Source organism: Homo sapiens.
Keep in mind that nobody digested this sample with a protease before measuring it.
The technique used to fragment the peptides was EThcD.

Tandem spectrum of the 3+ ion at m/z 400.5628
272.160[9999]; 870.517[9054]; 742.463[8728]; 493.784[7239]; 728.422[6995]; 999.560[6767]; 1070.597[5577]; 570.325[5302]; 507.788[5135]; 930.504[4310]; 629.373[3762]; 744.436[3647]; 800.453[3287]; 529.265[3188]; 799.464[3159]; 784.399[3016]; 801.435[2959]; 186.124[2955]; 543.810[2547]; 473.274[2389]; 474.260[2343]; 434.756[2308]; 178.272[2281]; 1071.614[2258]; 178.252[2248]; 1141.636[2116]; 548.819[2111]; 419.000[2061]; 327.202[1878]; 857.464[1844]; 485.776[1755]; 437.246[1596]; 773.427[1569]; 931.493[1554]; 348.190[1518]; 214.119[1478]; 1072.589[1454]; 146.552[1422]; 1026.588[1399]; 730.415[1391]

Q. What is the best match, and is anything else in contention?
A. NVIERLQEAK [99%]

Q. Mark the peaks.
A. c(7) at 870.517, c(6) at 742.463, y(8)^2 at 493.784, z(6) at 728.422, c(8) at 999.560, c(9) at 1070.597, y(5)-H2O at 570.325, c(5) at 629.373, y(6) at 744.436, a(2) at 186.124, c(4) at 473.274, b(3) at 327.202, z(7) at 857.464, z(8)^2 at 485.776, y(7)^2 at 437.246, b(2) at 214.119

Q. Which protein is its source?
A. Protein UXT (UXT, Q9UBK9), residues 54 to 63.

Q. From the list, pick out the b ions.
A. b2 and b3.

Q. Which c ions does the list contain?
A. c4, c5, c6, c7, c8 and c9.

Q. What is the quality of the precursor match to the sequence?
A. The m/z calculates to 400.5629, so the error is -0.3 ppm.